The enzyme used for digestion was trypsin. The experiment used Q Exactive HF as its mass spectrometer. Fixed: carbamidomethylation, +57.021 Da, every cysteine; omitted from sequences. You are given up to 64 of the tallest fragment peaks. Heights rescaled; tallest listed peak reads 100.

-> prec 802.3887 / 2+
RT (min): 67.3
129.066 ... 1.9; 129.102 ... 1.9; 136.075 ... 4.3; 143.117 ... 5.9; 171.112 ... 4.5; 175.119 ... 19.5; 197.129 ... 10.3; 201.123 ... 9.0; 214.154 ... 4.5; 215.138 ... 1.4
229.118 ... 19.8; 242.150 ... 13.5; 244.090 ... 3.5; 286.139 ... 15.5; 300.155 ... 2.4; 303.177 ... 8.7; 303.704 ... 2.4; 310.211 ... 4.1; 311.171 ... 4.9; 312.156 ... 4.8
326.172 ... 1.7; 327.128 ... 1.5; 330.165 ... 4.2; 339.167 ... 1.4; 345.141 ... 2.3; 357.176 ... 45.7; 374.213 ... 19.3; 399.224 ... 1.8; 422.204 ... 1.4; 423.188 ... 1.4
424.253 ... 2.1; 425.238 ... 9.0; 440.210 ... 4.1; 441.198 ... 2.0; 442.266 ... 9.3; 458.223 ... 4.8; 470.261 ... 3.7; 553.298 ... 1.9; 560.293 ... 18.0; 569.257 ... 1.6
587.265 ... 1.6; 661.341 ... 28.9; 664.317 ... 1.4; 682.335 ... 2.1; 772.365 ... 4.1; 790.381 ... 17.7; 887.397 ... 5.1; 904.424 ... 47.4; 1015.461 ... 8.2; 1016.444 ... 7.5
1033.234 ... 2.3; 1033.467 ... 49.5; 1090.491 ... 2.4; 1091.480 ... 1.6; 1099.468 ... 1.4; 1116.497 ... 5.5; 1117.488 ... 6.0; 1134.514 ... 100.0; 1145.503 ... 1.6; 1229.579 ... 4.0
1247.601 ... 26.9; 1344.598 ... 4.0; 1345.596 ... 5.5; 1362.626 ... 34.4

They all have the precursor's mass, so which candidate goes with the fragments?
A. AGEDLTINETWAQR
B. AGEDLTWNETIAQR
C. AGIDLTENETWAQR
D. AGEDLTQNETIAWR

The answer is C. Match counts for b and y ions: 9 for A, 8 for B, 15 for C and 3 for D.

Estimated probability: 99%
Peak assignments: 129.066 b2; 143.117 int. GI-CO; 171.112 int. GI; 175.119 y1; 197.129 int. LT-H2O; 201.123 int. ID-CO; 214.154 a3; 215.138 int. LT; 229.118 int. ID; 242.150 b3; 244.090 int. EN; 286.139 int. GID; 303.177 y2; 312.156 int. DLT-H2O; 327.128 int. TEN-H2O; 330.165 int. DLT; 339.167 b4-H2O; 345.141 int. TEN; 357.176 b4; 374.213 y3; 399.224 int. GIDL; 442.266 a5; 458.223 int. LTEN; 470.261 b5; 553.298 b6-H2O; 560.293 y4; 661.341 y5; 682.335 b7-H2O; 790.381 y6; 887.397 y7-NH3; 904.424 y7; 1015.461 y8-H2O; 1016.444 y8-NH3; 1033.467 y8; 1116.497 y9-H2O; 1117.488 y9-NH3; 1134.514 y9; 1229.579 y10-H2O; 1247.601 y10; 1345.596 y11-NH3; 1362.626 y11